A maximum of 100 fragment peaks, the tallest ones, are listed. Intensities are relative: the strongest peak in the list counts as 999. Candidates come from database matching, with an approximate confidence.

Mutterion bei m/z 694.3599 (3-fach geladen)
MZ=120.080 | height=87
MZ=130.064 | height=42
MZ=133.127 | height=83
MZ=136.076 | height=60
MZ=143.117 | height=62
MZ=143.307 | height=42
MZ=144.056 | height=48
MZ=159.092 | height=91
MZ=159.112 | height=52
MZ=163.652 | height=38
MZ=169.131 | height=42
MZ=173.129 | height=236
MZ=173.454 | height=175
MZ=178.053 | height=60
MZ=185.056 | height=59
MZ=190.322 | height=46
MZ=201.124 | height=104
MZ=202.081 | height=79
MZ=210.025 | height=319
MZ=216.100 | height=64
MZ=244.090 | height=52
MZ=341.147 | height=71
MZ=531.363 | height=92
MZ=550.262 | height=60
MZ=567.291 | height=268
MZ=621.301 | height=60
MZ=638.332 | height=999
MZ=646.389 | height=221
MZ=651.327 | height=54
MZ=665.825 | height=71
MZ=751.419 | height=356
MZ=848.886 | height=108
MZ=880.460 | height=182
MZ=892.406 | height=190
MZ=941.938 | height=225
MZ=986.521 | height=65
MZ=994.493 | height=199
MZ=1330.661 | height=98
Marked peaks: [(159.092, "immonium W"), (202.081, "internal-NS"), (216.100, "internal-TN"), (341.147, "internal-PNE"), (531.363, "b4"), (550.262, "y5-NH3"), (567.291, "y5"), (621.301, "y6-NH3"), (638.332, "y6"), (646.389, "b5"), (665.825, "b11++"), (751.419, "y7"), (880.460, "y8"), (986.521, "b8"), (994.493, "y9"), (1330.661, "b11")]
Top candidate: K(+4)VWLDPNETNEIANANSR(+6) (confidence 90%)
Monoisotopic mass: 2080.0583 Da
Precursor mass error: -0.2 ppm
Share of listed intensity explained: 58%
Protein match: Large ribosomal subunit protein eL19 (RPL19, P84098)
Order taken from the database: K1-L4, P6-E8, N14-R18

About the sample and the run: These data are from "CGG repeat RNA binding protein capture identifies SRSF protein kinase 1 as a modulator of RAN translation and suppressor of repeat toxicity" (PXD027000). This sample is of Homo sapiens origin. Conditions of this sample: strain: HEK293T; material: cells; extract: FLAG pull-down of PP7-tagged RNA. Peptides were generated by digestion with trypsin. Which instrument and fragmentation? Orbitrap Fusion and HCD.